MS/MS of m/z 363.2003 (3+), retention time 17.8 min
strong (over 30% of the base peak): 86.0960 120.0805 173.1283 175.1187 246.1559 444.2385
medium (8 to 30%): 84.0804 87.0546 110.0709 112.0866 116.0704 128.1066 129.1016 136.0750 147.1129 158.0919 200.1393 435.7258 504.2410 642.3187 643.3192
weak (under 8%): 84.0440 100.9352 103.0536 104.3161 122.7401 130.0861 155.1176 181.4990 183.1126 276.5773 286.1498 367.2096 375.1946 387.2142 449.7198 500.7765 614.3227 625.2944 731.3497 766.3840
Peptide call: SINLREEAR
Reliability: 99%
Formula: C44H78N16O16
Calculated monoisotopic mass: 1086.5782 Da
Precursor mass error: +0.8 ppm
Matched intensity: 62%
Protein match: Uncharacterized protein (TGME49_206480, A0A125YZ97)
Species: Toxoplasma gondii
Residues the ladder does not order: L4-R5
Matched peaks: imm(E-H2O) at 84.04, imm(L/I) at 86.10, imm(N) at 87.05, imm(R-NH3) at 112.09, y1-NH3 at 158.09, a2 at 173.13, y1 at 175.12, b2-H2O at 183.11, y2 at 246.16, RE internal at 286.15, y3 at 375.19, y6++ at 387.21, y7-NH3++ at 435.73, y7++ at 444.24, y8++ at 500.78, y4 at 504.24, y5-NH3 at 643.32

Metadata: The sample was obtained from Toxoplasma gondii ME49. Cleaved with trypsin. The peptides were measured on Orbitrap Eclipse.